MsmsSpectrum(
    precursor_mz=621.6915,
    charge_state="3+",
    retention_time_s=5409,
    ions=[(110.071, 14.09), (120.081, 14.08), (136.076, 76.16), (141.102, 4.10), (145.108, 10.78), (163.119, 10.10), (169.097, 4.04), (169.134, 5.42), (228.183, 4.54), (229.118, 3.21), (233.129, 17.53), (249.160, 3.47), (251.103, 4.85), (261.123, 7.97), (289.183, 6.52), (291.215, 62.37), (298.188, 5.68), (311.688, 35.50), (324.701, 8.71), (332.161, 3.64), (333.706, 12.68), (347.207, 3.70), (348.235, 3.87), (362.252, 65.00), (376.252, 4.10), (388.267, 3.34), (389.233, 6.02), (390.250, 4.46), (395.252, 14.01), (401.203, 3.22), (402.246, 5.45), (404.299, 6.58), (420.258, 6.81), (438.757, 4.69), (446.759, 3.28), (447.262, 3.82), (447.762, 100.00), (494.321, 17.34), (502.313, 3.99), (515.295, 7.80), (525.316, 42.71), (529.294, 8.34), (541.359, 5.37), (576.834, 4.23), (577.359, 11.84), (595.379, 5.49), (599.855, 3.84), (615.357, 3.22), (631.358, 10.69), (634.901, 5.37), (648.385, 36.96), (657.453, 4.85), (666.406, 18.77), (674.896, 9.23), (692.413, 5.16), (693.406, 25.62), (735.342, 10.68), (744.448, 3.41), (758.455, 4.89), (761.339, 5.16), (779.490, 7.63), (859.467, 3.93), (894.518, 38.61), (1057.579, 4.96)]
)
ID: (itraq4)-LHVTALDYLAPYAK(itraq4)
Certainty: 99%
Next best: none close
Mods: an iTRAQ 4-plex tag on the N-terminus and an iTRAQ 4-plex tag on K14 | Intensity explained: 75% | Bond coverage: 12 of 13 | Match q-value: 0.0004 | Source protein: 60S ribosome subunit biogenesis protein NIP7 homolog (NIP7, Q9Y221) | Residues: 81-94 | Measured neutral mass: 1862.053 Da
Fragment ions:
m/z 291.215: y1
m/z 362.252: y2
m/z 525.316: y3
m/z 311.688: y4++
m/z 693.406: y5
m/z 347.207: y5++
m/z 395.252: b2
m/z 494.321: b3
m/z 298.188: b4++
m/z 666.406: b5
m/z 333.706: b5++
m/z 779.490: b6
m/z 390.250: b6++
m/z 894.518: b7
m/z 447.762: b7++
m/z 1057.579: b8
m/z 529.294: b8++
m/z 577.359: b4-H2O
m/z 289.183: b4-H2O++
m/z 324.701: b5-H2O++
m/z 438.757: b7-H2O++
m/z 576.834: b9-H2O++
m/z 141.102: int AP-CO
m/z 169.097: int AP
m/z 229.118: int LD
m/z 233.129: int PY-CO
m/z 261.123: int PY
m/z 332.161: int APY
m/z 401.203: int TALD
m/z 110.071: imm H
m/z 136.076: imm Y
m/z 145.108: cleaved tag

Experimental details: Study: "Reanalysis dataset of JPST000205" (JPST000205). The sample was prepared from Homo sapiens. Experimental condition: strain: HCT116; material: cells; health: colorectal cancer; itraq mix: metastatic clone (116, 117) vs non-metastatic parent clone (114, 115). enzyme=trypsin. Instrument used: LTQ Orbitrap Velos.